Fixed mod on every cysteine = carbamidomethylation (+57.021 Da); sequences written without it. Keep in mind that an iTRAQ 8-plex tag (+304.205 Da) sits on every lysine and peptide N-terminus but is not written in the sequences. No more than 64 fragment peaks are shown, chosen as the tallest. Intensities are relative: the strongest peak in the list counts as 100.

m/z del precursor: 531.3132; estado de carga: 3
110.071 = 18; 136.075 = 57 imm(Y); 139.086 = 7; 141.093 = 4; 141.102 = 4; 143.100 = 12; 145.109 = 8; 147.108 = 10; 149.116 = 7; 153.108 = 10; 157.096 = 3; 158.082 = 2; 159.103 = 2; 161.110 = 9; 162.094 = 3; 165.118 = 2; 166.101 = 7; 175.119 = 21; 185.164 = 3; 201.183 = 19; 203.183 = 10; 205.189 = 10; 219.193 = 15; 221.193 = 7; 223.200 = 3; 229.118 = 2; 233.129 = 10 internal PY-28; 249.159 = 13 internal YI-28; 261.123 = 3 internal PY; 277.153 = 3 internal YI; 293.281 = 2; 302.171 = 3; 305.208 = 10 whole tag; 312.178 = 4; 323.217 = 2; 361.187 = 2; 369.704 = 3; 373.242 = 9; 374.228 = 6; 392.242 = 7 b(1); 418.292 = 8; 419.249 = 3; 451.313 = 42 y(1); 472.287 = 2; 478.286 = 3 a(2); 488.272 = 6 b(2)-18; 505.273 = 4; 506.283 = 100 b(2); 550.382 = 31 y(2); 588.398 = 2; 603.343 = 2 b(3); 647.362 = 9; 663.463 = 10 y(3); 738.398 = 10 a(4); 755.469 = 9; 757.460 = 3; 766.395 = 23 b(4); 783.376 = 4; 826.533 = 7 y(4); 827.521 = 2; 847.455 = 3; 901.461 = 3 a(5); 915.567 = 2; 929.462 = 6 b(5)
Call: SNPYYIVK (secure)
Modifications: only the fixed ones
Formula: C61[13C]14H118N16[15N]2O19
Theoretical neutral mass: 1590.9231 Da
Explained intensity: 55%
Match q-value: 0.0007
Order taken from the database: none

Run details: Protein digestion was performed with trypsin. For these measurements the instrument was Q Exactive.